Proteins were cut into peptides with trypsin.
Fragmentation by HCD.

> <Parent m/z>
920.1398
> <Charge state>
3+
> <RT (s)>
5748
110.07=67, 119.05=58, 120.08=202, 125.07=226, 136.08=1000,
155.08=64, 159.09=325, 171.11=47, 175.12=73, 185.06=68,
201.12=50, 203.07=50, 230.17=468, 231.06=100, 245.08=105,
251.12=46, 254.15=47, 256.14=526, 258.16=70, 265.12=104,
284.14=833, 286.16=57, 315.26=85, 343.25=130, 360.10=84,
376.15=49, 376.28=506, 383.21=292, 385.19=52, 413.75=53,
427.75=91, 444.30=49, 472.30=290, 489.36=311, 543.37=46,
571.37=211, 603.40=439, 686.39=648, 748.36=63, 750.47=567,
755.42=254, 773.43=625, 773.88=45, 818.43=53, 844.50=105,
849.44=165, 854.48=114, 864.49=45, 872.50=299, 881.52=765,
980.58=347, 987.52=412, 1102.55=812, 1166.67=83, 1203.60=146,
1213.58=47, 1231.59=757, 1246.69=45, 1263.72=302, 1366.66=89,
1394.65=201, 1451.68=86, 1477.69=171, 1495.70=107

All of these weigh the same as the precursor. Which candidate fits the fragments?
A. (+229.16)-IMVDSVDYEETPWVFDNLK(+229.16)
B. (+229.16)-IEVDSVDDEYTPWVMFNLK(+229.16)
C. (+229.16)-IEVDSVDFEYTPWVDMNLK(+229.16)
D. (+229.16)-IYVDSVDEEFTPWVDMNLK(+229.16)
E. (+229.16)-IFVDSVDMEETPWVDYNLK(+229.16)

(+229.16)-IEVDSVDDEYTPWVMFNLK(+229.16), listed as B.

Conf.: 99%
Annotated peaks: 376.28 [y(1) +K(+229.16)], 489.36 [y(2) +L], 603.40 [y(3) +N], 750.47 [y(4) +F], 881.52 [y(5) +M], 980.58 [y(6) +V], 1166.67 [y(7) +W], 1263.72 [y(8) +P], 343.25 [b(1) +(+229.16)-I], 472.30 [b(2) +E], 571.37 [b(3) +V], 686.39 [b(4) +D], 773.43 [b(5) +S], 872.50 [b(6) +V], 987.52 [b(7) +D], 1102.55 [b(8) +D], 1231.59 [b(9) +E], 1394.65 [b(10) +Y], 1495.70 [b(11) +T], 864.49 [y(5)-NH3], 1246.69 [y(8)-NH3], 755.42 [b(5)-H2O], 854.48 [b(6)-H2O], 1213.58 [b(9)-H2O], 1477.69 [b(11)-H2O], 315.26 [a(1)], 444.30 [a(2)], 543.37 [a(3)], 844.50 [a(6)], 1203.60 [a(9)], 1366.66 [a(10)], 185.06 [int DS-H2O], 203.07 [int DS], 231.06 [int DD], 245.08 [int DE], 256.14 [int PW-CO], 258.16 [int WV-CO], 265.12 [int YT], 284.14 [int PW], 286.16 [int WV], 360.10 [int DDE], 383.21 [int PWV], 385.19 [int TPW], 120.08 [imm(F)], 136.08 [imm(Y)], 159.09 [imm(W)], 230.17 [intact tag]